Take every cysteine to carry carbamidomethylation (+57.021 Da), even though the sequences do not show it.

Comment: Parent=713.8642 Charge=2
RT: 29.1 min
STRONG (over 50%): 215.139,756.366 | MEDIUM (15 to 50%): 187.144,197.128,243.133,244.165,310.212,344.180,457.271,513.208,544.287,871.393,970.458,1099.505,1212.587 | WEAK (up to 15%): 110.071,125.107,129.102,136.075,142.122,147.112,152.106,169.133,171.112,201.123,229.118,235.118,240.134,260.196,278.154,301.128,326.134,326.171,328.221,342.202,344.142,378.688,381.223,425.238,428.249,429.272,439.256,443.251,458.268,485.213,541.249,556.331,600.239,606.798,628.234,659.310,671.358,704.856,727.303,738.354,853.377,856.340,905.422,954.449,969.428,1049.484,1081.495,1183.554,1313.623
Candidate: LTLEVDPDYHPK
Probability: 0.99
PTMs: none
Chemical formula: C65H99N15O21
Calculated monoisotopic mass: 1425.7140 Da
Precursor error: -0.1 ppm
Intensity explained: 85%
Bonds covered: 11 of 11
Taxon: Nezara viridula
Neutral mass: 1425.714 Da
Order not fixed by the main ion series: none
Ions assigned: 110.071 = immonium H, 129.102 = y(1)-H2O, 136.075 = immonium Y, 147.112 = y(1), 187.144 = a(2), 197.128 = b(2)-H2O, 201.123 = EV-CO internal, 215.139 = b(2), 229.118 = EV internal, 235.118 = HP internal, 243.133 = LE internal, 244.165 = y(2), 301.128 = YH internal, 310.212 = b(3)-H2O, 326.134 = EVD-H2O internal, 326.171 = TLE-H2O internal, 328.221 = b(3), 342.202 = LEV internal, 344.142 = EVD internal, 344.180 = TLE internal, 378.688 = y(6)++, 381.223 = y(3), 439.256 = b(4)-H2O, 443.251 = TLEV internal, 513.208 = PDYH internal, 541.249 = y(9)-H2O++, 544.287 = y(4), 556.331 = b(5), 606.798 = y(10)++, 659.310 = y(5), 671.358 = b(6), 704.856 = precursor-H2O++, 738.354 = y(6)-H2O, 756.366 = y(6), 853.377 = y(7)-H2O, 871.393 = y(7), 970.458 = y(8), 1081.495 = y(9)-H2O, 1099.505 = y(9), 1183.554 = b(10), 1212.587 = y(10), 1313.623 = y(11)

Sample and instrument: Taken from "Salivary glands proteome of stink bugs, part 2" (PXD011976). Sample organism: Nezara viridula. Digestion was done with trypsin. Instrument = Q Exactive Plus.